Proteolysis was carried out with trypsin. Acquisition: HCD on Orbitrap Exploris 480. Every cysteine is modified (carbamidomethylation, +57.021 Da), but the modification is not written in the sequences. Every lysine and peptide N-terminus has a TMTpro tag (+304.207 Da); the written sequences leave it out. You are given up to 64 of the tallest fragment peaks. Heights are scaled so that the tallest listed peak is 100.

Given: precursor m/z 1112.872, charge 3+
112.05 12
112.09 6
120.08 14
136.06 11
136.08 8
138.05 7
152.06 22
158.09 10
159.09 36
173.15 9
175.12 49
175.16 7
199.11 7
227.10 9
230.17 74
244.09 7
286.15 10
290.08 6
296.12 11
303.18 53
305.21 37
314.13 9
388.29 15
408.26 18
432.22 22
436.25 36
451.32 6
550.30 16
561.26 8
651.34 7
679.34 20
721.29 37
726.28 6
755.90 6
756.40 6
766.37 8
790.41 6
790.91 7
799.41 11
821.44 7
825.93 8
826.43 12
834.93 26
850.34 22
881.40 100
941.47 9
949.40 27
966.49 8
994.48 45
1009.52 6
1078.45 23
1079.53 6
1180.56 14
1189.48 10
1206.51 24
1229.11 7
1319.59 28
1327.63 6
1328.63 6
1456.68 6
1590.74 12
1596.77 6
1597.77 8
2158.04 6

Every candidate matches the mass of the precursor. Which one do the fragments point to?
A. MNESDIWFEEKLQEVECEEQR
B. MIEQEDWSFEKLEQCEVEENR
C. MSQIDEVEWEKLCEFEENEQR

A. The b and y ion matches total 20 for A, 2 for B and 5 for C.

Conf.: 99%
Labelled peaks:
112.09: imm(R-NH3)
120.08: imm(F)
158.09: y1-NH3
159.09: imm(W)
175.12: y1
244.09: internal NE
286.15: y2-NH3
290.08: internal EC
303.18: y2
305.21: intact tag
408.26: a1
432.22: y3
436.25: b1
550.30: b2
561.26: y4
651.34: a3
679.34: b3
721.29: y5
766.37: b4
850.34: y6
881.40: b5
949.40: y7
966.49: a6
994.48: b6
1009.52: b11 2+
1078.45: y8
1180.56: b7
1189.48: y9-NH3
1206.51: y9
1319.59: y10
1327.63: b8
1328.63: b8 iso1
1456.68: b9